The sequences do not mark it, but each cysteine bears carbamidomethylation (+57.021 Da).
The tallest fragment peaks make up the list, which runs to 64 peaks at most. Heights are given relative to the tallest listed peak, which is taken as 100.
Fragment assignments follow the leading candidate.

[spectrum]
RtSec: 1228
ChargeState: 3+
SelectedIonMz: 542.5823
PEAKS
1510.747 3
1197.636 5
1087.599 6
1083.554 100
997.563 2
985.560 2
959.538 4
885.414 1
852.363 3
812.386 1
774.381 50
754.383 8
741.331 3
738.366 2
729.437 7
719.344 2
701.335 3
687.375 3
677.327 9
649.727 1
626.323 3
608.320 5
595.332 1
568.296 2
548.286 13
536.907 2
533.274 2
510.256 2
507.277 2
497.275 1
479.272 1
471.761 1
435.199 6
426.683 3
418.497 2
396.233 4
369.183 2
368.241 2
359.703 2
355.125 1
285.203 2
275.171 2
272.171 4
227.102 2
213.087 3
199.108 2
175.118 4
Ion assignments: 175.118: y1+ +R, 435.199: y3+ +ME, 548.286: y4+ +L, 677.327: y5+ +E, 774.381: y6+ +P, 285.203: b2+ +RK, 852.363: b6+, 426.683: b6++, 885.414: y7-NH3+, 368.241: b3-H3PO4+, 626.323: b5-H3PO4+, 754.383: b6-H3PO4+, 536.907: parent-NH3+++
Possible sequences:
* RKT[Phospho]EEQPELMER - 0.99
Modifications: phosphorylation on T3 | Chemical formula: C63H109N20O26PS | Calculated monoisotopic mass: 1624.7280 Da | Error: -1.8 ppm | Explained intensity: 37% | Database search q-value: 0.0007 | Source protein: A-kinase anchor protein SPHKAP isoform X1 (LOC113061734, A0A6P6LSY5) | Location: 861-872 | Neutral mass: 1624.725 Da

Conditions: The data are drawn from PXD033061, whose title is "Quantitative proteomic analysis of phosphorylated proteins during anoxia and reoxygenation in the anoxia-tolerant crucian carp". The biological source of the sample is Carassius carassius. enzyme=trypsin. The instrument was Q Exactive.